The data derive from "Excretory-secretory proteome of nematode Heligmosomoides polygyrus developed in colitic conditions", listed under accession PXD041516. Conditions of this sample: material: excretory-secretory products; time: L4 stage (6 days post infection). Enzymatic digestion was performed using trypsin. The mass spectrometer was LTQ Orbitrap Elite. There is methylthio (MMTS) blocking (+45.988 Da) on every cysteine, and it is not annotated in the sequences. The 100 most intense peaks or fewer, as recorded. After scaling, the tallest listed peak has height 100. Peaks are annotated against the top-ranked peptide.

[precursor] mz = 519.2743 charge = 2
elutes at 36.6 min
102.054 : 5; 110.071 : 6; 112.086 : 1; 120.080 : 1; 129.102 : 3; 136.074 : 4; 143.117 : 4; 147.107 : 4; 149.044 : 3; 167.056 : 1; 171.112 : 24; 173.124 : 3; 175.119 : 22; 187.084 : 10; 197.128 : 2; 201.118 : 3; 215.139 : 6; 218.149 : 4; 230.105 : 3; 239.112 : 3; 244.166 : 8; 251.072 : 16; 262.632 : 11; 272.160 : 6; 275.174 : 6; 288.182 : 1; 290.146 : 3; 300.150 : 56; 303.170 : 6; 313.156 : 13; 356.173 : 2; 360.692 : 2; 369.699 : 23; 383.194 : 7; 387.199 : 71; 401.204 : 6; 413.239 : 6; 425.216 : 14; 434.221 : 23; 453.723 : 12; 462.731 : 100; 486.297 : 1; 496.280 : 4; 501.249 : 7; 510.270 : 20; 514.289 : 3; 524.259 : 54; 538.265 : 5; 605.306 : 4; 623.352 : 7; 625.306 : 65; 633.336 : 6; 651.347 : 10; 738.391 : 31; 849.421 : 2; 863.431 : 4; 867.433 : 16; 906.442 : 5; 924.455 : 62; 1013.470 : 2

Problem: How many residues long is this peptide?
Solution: It has 9 residues.

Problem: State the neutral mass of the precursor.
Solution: By the relation M = (m/z − 1.00728) × 2, M is 1036.534 Da.

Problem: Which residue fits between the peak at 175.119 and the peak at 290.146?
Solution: The separation is 115.027, consistent with aspartate (D) at residue mass 115.027.

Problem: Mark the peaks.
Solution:
175.119 → y1
290.146 → y2
387.199 → y3
524.259 → y4
262.632 → y4^2
625.306 → y5
313.156 → y5^2
738.391 → y6
369.699 → y6^2
867.433 → y7
434.221 → y7^2
924.455 → y8
462.731 → y8^2
171.112 → b2
413.239 → b4
514.289 → b5
651.347 → b6
863.431 → b8
360.692 → y6-H2O^2
849.421 → y7-H2O
425.216 → y7-H2O^2
906.442 → y8-H2O
453.723 → y8-H2O^2
496.280 → b5-H2O
633.336 → b6-H2O
143.117 → a2
272.160 → a3
486.297 → a5
623.352 → a6
510.270 → prec-H2O^2
197.128 → LT-H2O internal
215.139 → LT internal
401.204 → GELT internal
102.054 → immonium E
110.071 → immonium H
112.086 → immonium R-NH3

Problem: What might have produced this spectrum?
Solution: IGELTHPDR
Match probability: 99%